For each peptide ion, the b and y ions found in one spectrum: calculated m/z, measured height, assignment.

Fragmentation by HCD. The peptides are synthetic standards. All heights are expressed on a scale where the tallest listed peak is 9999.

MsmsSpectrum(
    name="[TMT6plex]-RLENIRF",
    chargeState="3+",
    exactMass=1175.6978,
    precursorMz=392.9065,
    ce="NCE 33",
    moz=[166.086,193.639,314.703,322.187,371.724,428.266,435.271,549.314,628.398,678.357,742.441,791.441],
    i=[2800,3899,4799,3000,9999,3701,3701,6699,1200,2199,1500,1000],
    assignment=["y1","b1(2+)","b3(2+)","y2","b4(2+)","b5(2+)","y3","y4","b3","y5","b4","y6"]
)

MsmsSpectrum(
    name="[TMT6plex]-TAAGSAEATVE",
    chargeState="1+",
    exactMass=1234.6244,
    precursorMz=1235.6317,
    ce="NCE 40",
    moz=[247.129,331.218,402.255,473.292,530.314,617.346,688.383,817.425,888.462,989.510],
    i=[300,7797,9999,6498,5097,7797,4299,6899,2400,500],
    assignment=["y2","b1","b2","b3","b4","b5","b6","b7","b8","b9"]
)

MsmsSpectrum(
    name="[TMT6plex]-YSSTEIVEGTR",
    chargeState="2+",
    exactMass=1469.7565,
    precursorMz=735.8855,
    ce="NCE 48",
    moz=[175.119,276.167,333.188,393.234,462.231,480.266,561.299,567.298,668.345,674.383,797.388,803.426,904.473,910.472,991.505,1009.540,1078.537,1138.583],
    i=[9999,1200,8500,4899,1300,2700,800,2600,3300,1400,8500,300,200,1200,200,200,500,100],
    assignment=["y1","y2","y3","b1","y4","b2","y5","b3","b4","y6","b5","y7","y8","b6","y9","b7","y10","b8"]
)

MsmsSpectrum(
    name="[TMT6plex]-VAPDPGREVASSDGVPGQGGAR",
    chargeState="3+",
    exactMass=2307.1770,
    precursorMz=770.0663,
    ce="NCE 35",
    moz=[175.119,329.239,400.276,611.343,612.355,642.332,755.889,784.399,798.422,833.934,848.922,913.449,954.962,990.480,1000.481,1087.513,1158.550,1257.618,1386.661],
    i=[300,700,800,200,5497,700,500,200,1700,300,9999,100,100,200,200,300,300,200,200],
    assignment=["y1","b1","b2","b10(2+)","b4","y7","b13(2+)","b14(2+)","y9","b15(2+)","y18(2+)","y10","y20(2+)","y21(2+)","y11","y12","y13","y14","y15"]
)

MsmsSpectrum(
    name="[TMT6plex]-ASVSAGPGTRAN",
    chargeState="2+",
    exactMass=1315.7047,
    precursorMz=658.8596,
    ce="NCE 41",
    moz=[133.061,204.098,301.207,360.199,388.239,461.247,487.308,518.268,557.314,574.340,592.833,615.321,645.377,672.342,702.398,743.379,799.451,830.411,856.473,929.480,957.520,1016.512],
    i=[900,700,6601,500,6699,500,4299,200,5297,6000,1100,1300,5297,2099,9999,1500,200,2600,1500,1400,700,2500],
    assignment=["y1","y2","b1","y3","b2","y4","b3","y5","b10(2+)","b4","b11(2+)","y6","b5","y7","b6","y8","b7","y9","b8","y10","b9","y11"]
)

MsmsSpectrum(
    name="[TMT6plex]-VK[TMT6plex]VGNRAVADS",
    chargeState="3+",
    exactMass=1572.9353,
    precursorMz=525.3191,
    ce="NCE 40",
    moz=[106.050,221.077,329.239,343.752,393.286,421.797,478.818,556.869,592.387,618.321,623.359,641.922,677.440,734.954,789.385,888.453,1245.711],
    i=[3123,5625,5000,8748,9999,4374,6247,1250,1874,625,6872,1874,1874,1250,2500,2500,625],
    assignment=["y1","y2","b1","b2(2+)","b3(2+)","b4(2+)","b5(2+)","b6(2+)","b7(2+)","y6","y10(2+)","b8(2+)","b9(2+)","b10(2+)","y8","y9","y10"]
)

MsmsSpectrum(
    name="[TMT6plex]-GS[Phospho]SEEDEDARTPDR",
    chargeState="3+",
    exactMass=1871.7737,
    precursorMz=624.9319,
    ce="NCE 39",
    moz=[175.119,194.103,287.192,290.146,322.677,358.196,387.199,415.709,454.190,480.231,488.246,537.744,602.265,670.265,710.303,792.325,799.307,849.838,914.334,1158.404],
    i=[6298,100,500,200,200,9999,1500,800,300,2300,1300,500,500,400,400,200,300,300,400,300],
    assignment=["y1","y3(2+)","b1","y2","y5(2+)","y6(2+)","y3","y7(2+)","b2","y8(2+)","y4","y9(2+)","y10(2+)","b4","y12(2+)","b12(2+)","b5","b13(2+)","b6","b8"]
)

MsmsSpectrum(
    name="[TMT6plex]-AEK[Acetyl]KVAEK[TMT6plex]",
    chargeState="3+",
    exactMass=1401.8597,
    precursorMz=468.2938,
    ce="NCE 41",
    moz=[301.207,376.276,402.263,414.263,430.250,505.318,576.355,600.355,675.424,728.450,803.519],
    i=[2199,9198,1899,3601,4499,4299,9999,5297,3000,1300,400],
    assignment=["b1","y1","y5(2+)","b5(2+)","b2","y2","y3","b3","y4","b4","y5"]
)

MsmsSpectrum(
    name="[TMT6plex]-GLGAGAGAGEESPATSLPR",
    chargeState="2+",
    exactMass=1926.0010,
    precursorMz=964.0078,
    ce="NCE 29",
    moz=[175.119,272.172,287.192,400.276,457.297,472.288,528.334,573.336,585.356,656.393,713.414,741.425,784.451,828.457,957.500,970.516,1099.558,1143.564,1186.590,1214.601,1271.623,1342.660,1354.680,1399.681,1470.718,1527.740,1655.844,1752.897],
    i=[5600,7797,5497,8598,5698,1999,8100,1500,4599,8798,4299,3798,6298,8900,4299,4299,7201,5200,9799,3300,8398,3501,1600,9101,3798,9999,2300,2500],
    assignment=["y1","y2","b1","b2","b3","y4","b4","y5","b5","b6","b7","y7","b8","y8","y9","b10","b11","y11","b12","y12","y13","y14","b14","y15","y16","y17","b17","b18"]
)

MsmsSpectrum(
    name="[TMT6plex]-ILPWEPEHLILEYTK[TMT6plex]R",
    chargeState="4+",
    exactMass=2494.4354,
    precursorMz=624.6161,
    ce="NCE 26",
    moz=[175.119,343.254,398.748,456.338,463.269,467.952,519.811,543.317,576.353,586.331,616.337,632.895,672.879,680.709,701.424,718.403,729.421,739.470,765.946,785.963,814.472,850.485,868.513,878.993,972.033,1094.608],
    i=[115,230,1034,2069,115,1494,345,9999,1494,345,1034,1723,575,230,2069,115,230,2298,690,115,7817,575,4367,575,115,460],
    assignment=["y1","b1","y4(2+)","b2","y5(2+)","y9(3+)","y6(2+)","y11(3+)","y7(2+)","y12(3+)","b8(2+)","y8(2+)","b9(2+)","y14(3+)","y9(2+)","y15(3+)","b10(2+)","b4","y10(2+)","b11(2+)","y11(2+)","b12(2+)","b5","y12(2+)","y13(2+)","b7"]
)

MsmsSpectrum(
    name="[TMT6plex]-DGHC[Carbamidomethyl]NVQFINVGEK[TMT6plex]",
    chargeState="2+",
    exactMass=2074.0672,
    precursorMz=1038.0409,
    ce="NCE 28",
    moz=[345.197,376.276,505.318,539.278,562.340,661.408,699.308,707.840,775.451,813.351,865.946,888.535,912.419,1035.604,1040.478,1163.662,1187.547,1262.731,1300.631,1414.673,1513.742,1570.763,1699.806],
    i=[5000,9599,1300,3899,9999,3701,2900,1200,9101,3401,2500,3300,7001,3899,6000,5000,3401,2700,4399,3000,2500,1600,1300],
    assignment=["b1","y1","y2","b3","y3","y4","b4","b10(2+)","y5","b5","y13(2+)","y6","b6","y7","b7","y8","b8","y9","b9","b10","b11","b12","b13"]
)

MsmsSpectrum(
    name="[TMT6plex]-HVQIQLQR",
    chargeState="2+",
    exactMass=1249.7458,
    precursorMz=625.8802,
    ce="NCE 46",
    moz=[175.119,303.178,329.206,354.224,367.229,416.262,418.253,466.298,544.320,594.356,657.404,707.440,785.463,835.499,884.531,948.583],
    i=[7597,1300,200,500,9999,1100,200,6601,1000,8998,1100,2600,1700,1600,2500,100],
    assignment=["y1","y2","y5(2+)","b4(2+)","b1","y3","b5(2+)","b2","y4","b3","y5","b4","y6","b5","y7","b6"]
)